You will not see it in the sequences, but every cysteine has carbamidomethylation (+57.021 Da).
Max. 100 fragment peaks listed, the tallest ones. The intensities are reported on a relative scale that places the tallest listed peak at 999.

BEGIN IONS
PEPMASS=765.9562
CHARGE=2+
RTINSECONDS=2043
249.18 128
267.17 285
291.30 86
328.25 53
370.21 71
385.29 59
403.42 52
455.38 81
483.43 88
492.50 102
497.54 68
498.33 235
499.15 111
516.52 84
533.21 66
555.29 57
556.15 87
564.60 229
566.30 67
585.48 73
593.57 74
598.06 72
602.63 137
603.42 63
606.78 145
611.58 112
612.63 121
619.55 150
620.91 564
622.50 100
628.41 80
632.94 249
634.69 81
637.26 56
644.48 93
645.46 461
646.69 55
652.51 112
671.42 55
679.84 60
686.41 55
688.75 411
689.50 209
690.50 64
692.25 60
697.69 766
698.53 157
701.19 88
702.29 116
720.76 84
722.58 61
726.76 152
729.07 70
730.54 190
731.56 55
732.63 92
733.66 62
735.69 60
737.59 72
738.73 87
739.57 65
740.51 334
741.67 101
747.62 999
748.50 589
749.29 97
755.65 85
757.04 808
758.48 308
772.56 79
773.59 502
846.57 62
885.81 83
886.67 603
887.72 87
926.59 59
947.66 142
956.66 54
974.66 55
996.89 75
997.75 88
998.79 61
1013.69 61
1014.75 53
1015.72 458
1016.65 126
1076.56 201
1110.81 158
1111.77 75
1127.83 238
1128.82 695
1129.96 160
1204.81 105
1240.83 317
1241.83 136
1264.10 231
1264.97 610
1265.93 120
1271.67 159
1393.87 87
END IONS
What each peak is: 291.30: y2 +K[+8.0142]K[+8.0142], 773.59: y7, 886.67: y8 +L, 1015.72: y9 +E, 1128.82: y10 +L, 1264.97: y11 +K[+8.0142], 632.94: y11 2+, 1393.87: y12 +E, 697.69: y12 2+, 267.17: b2 +HE, 403.42: b3 +K[+8.0142], 516.52: b4 +L, 645.46: b5 +E, 758.48: b6 +L, 926.59: b8 +PA, 1013.69: b9 +S, 1127.83: b10 +N, 564.60: b10 2+, 1240.83: b11 +I, 620.91: b11 2+, 997.75: y9-H2O, 1110.81: y10-H2O, 249.18: b2-H2O, 385.29: b3-H2O, 498.33: b4-H2O, 628.41: b5-NH3, 740.51: b6-H2O, 730.54: a6, 757.04: p-H2O 2+, 741.67: b6-H2O M+1, 887.72: y8 M+1, 998.79: y9-H2O M+1, 1016.65: y9 M+1, 1129.96: y10 M+1, 1241.83: b11 M+1, 1265.93: y11 M+1
Potential peptides:
1. HEK[+8.0142]LELPASNIK[+8.0142]K[+8.0142]	99%
Modifications: a heavy SILAC label on K3, a heavy SILAC label on K12 and a heavy SILAC label on K13
Molecular formula: C49[13C]18H115N13[15N]6O20
Monoisotopic mass: 1529.8992 Da
Mass error: -0.9 ppm
Share of listed intensity explained: 56%
Stretches of unproven order: P7-A8

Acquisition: The sample under study is from Staphylococcus aureus subsp. aureus str. Newman. The digest was prepared with trypsin. Frag. method: CID. Fragment tolerance: 0.5 m/z.